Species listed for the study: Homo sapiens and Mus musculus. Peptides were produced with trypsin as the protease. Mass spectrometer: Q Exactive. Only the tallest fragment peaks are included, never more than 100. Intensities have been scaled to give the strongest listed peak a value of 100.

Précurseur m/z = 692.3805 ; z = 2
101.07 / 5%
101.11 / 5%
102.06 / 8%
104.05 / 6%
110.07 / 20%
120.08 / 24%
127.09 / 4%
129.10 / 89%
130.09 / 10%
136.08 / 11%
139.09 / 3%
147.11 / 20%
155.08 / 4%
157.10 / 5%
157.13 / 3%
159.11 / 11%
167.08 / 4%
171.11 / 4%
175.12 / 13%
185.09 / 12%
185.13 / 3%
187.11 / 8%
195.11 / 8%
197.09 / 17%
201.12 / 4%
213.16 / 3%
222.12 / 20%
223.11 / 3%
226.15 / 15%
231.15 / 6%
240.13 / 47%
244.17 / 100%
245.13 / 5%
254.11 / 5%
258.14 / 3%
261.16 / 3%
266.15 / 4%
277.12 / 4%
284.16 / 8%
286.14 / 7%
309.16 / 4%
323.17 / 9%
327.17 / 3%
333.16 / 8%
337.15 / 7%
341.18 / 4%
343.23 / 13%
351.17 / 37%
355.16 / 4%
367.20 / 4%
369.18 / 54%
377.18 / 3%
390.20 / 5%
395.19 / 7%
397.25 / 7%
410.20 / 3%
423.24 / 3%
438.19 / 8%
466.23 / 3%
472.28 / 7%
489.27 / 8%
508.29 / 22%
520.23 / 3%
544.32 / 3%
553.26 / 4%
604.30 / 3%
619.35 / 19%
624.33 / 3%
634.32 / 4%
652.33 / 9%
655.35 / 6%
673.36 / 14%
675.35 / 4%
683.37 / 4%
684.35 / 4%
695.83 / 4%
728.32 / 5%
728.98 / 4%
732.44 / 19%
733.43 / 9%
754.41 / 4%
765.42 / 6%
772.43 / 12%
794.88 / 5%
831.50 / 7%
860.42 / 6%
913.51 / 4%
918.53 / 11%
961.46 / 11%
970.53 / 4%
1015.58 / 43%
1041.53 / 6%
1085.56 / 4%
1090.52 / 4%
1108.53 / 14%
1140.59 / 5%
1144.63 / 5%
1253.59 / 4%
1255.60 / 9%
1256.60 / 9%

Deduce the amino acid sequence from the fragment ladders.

The precursor m/z of 692.3805 at charge 2+ translates to a neutral mass of 1382.746 Da.

Take water plus a proton (19.018) as the start and read the y series from the C-terminus:
y1 147.11: +128.09 = K
y2 244.17: +97.06 = P
y3 343.23: +99.06 = V
y4 472.28: +129.05 = E
y5 619.35: +147.07 = F
y7 831.50: +212.15 = perhaps L/I + V (order unknown)
y8 918.53: +87.03 = S
y9 1015.58: +97.05 = P
y10 1144.63: +129.05 = E
What is left from the last y ion to MH+: 239.12 = a gap that this step does not resolve

b series, read from the N-terminus, beginning at a proton (1.007):
b? 240.13: +239.12 = a gap that this step does not resolve
b? 369.18: +129.05 = E
b? 466.23: +97.05 = P
b? 553.26: +87.03 = S
b? 652.33: +99.07 = V
b? 765.42: +113.09 = L/I
b? 1041.53: +276.11 = perhaps E + F (order unknown)
b? 1140.59: +99.06 = V
The gap from the last b ion to the whole peptide (MH+, less water) is 225.15, which corresponds to perhaps K + P (order unknown)

Together the steps give [gap 239.12]EPSVLFEVPK, with each open stretch written as its mass. I and L are not distinguished.

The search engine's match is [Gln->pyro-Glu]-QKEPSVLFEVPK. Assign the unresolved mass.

Gap 239.12 -> [Gln->pyro-Glu]-QK (239.127)
Whole peptide: calculated 1382.745 Da, measured 1382.746.

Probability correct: 99%
Matched peaks: y2 (244.17); y1-H2O (129.10); b3 (369.18); b2 (240.13); y9 (1015.58); b3-H2O (351.17); imm F (120.08); y9 2+ (508.29); b2-H2O (222.12); y1 (147.11); y5 (619.35); y2-H2O (226.15); int PSVLFE (673.36); y3 (343.23); int PS (185.09); y8 (918.53); int SV-CO (159.11); y1-NH3 (130.09); b6 (652.33); int SV (187.11); imm E (102.06); int PSV (284.16); y4 (472.28); y7 (831.50); int PSVL (397.25); b9 (1041.53); b7 (765.42); b10 (1140.59); int LFE (390.20); imm K (101.11); y10 (1144.63); int PS-CO (157.10); imm Q (101.07); a3 (341.18); int PSV-H2O (266.15); p-H2O 2+ (683.37); int FE (277.12); b5 (553.26); b6-H2O (634.32); int PS-H2O (167.08); b2-NH3 (223.11); b4 (466.23); a6 (624.33); int VL (213.16); int LF (261.16)